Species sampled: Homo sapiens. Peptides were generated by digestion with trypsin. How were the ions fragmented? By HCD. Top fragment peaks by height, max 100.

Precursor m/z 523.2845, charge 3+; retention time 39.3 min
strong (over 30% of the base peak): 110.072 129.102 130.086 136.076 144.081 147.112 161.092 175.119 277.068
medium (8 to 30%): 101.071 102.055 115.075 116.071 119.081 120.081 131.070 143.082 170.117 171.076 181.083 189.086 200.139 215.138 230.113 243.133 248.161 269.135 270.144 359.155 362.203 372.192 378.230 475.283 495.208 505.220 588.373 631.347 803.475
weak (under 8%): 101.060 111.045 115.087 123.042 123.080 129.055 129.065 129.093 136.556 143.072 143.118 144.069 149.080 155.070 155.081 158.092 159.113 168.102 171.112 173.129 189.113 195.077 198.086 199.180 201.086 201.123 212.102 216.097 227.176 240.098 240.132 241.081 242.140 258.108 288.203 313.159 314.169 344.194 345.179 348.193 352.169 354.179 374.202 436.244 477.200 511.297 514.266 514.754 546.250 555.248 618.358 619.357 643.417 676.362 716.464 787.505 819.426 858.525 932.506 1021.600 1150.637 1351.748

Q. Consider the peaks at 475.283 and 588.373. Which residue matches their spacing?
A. The gap comes to 113.090. The residue that fits is leucine or isoleucine (L/I), residue mass 113.084.

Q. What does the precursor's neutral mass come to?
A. M = (m/z − 1.00728) × 3 = 1566.832 Da.

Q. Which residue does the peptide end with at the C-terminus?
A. Lysine (K)

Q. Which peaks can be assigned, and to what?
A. 101.07: Imm-Q, 102.06: Imm-E, 116.07: y2-NH3++, 129.10: y1-H2O, 130.09: y1-NH3, 136.08: Imm-Y, 147.11: y1, 161.09: a2, 171.08: b2-H2O, 189.09: b2, 248.16: y2, 344.19: y3-H2O, 345.18: y3-NH3, 359.16: int(TQE), 362.20: y3, 475.28: y4, 511.30: y9++, 588.37: y5, 631.35: y11-NH3++, 716.46: y6, 787.51: y7, 858.53: y8, 1021.60: y9, 1150.64: y10

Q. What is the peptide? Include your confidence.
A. TSTQEYAAKIINTK
Estimated probability: 99%
Lower-ranked matches: none found

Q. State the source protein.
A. Calcium/calmodulin-dependent protein kinase type II subunit gamma (CAMK2G, Q13555), residues 35 to 48.

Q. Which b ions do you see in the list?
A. b2.

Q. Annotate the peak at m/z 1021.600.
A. At m/z 1021.600: y9, corresponding to the last 9 residues (YAAKIINTK), charge 1+.